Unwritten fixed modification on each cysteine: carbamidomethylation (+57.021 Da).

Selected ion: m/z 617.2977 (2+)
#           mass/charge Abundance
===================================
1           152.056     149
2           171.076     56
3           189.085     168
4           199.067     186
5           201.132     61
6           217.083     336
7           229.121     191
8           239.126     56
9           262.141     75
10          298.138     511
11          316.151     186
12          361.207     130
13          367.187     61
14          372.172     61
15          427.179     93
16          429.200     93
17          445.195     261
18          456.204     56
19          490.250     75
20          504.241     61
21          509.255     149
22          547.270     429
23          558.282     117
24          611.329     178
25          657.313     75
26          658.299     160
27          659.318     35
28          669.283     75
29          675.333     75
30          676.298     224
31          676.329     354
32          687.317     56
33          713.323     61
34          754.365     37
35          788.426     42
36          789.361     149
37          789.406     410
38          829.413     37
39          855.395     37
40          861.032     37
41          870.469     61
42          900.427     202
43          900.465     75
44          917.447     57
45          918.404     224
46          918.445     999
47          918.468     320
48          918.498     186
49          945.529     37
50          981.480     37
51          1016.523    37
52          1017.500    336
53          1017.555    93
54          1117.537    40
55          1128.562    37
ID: DTVEIQ[Deamidated]GEVDK (0.30)
Measured neutral mass: 1232.581 Da
Fragment matches: 918.445: y8, 298.138: b3-18, 547.270: y5, 789.406: y7, 217.083: b2, 1017.500: y9, 445.195: b4, 900.427: y8-18, 229.121: int(VE), 316.151: b3, 189.085: a2, 658.299: y6-18, 509.255: y9(2+), 361.207: y3, 558.282: b5, 427.179: b4-18, 429.200: int(EIQ[Deamidated]G), 490.250: y4, 262.141: y2, 687.317: b6

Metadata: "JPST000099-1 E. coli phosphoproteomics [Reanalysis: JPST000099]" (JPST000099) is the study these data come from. The sample derives from Escherichia coli. Digestion of the proteins employed trypsin. Instrument: TripleTOF 5600.